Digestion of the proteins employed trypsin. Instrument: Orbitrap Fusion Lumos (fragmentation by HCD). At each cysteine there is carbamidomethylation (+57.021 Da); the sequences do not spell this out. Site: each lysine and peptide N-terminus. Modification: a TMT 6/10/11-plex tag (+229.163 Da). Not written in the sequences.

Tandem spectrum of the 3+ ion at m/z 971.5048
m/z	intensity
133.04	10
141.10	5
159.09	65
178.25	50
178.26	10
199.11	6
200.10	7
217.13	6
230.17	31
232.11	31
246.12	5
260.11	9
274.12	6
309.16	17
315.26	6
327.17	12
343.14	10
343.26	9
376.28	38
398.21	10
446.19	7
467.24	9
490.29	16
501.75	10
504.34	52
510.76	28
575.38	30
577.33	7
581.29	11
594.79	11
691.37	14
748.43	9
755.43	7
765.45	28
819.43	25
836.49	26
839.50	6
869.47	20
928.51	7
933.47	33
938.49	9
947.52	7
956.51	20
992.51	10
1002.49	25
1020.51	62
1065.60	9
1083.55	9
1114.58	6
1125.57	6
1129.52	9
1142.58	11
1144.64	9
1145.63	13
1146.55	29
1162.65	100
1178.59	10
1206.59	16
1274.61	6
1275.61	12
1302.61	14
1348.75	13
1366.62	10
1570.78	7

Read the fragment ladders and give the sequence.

Converting the precursor at m/z 971.5048 (3+) to neutral mass gives 2911.493 Da.

y series, reading in from the C-terminus, initial value water plus a proton (19.018):
y1 376.28: +357.26 = K(+229.16)
y2 504.34: +128.06 = Q
y3 575.38: +71.04 = A
y4 765.45: +190.07 = W(+3.99)
y5 836.49: +71.04 = A
y7 1065.60: +229.11 = possibly Q + T
y8 1162.65: +97.05 = P
y10 1348.75: +186.10 = possibly S + V
Mass difference, last y ion to MH+: 1563.75 = a gap (residues unknown)

b ions in order from the N-terminus, measured from a proton (1.007):
b1 343.26: +342.25 = L/I with the terminal +229.16
b2 490.29: +147.03 = M(+15.99)
b3 577.33: +87.04 = S
b4 691.37: +114.04 = N
b5 819.43: +128.06 = Q
b6 933.47: +114.04 = N
b7 1020.51: +87.04 = S
b8 1206.59: +186.08 = W
b9 1366.62: +160.03 = C(+57.02)

b 1366.62 plus y 1348.75 differs from the neutral mass plus two protons by 198.14 = perhaps V + V

What the steps support is LM[Oxidation]SNQNSWC<gap 198.14><gap 186.10>P<gap 229.11>AW[Trp->Kynurenin]AQK; they leave the rest open. L stands for leucine or isoleucine, which have the same mass.

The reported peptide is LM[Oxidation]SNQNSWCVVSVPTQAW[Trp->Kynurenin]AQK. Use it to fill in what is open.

Gap 198.14 -> VV (198.137)
Gap 186.10 -> SV (186.100)
Gap 229.11 -> TQ (229.106)
Its calculated mass is 2911.473 Da, and the precursor gives 2911.493.

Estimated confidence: high
Matched peaks: immonium C(cam) 133.04, immonium W 159.09, internal PT 199.11, internal QA 200.10, tag ion 230.17, internal CV-CO 232.11, internal SW-CO 246.12, internal CV 260.11, internal SW 274.12, internal PTQ-H2O 309.16, a1+ 315.26, internal PTQ 327.17, b1+ 343.26, y1+ 376.28, internal PTQA 398.21, internal WCV 446.19, b2+ 490.29, y2+ 504.34, y3+ 575.38, b3+ 577.33, b4+ 691.37, y4-NH3+ 748.43, b5-CH4SO+ 755.43, y4+ 765.45, b5+ 819.43, y5+ 836.49, b6-CH4SO+ 869.47, b6+ 933.47, y14-NH3++ 938.49, y6-NH3+ 947.52, b7-CH4SO+ 956.51, a7+ 992.51, b7-H2O+ 1002.49, b7+ 1020.51, y7+ 1065.60, b8-CH4SO+ 1142.58, y8-H2O+ 1144.64, y8-NH3+ 1145.63, y8+ 1162.65, a8+ 1178.59, b8+ 1206.59, b9-CH4SO+ 1302.61, y10+ 1348.75, b9+ 1366.62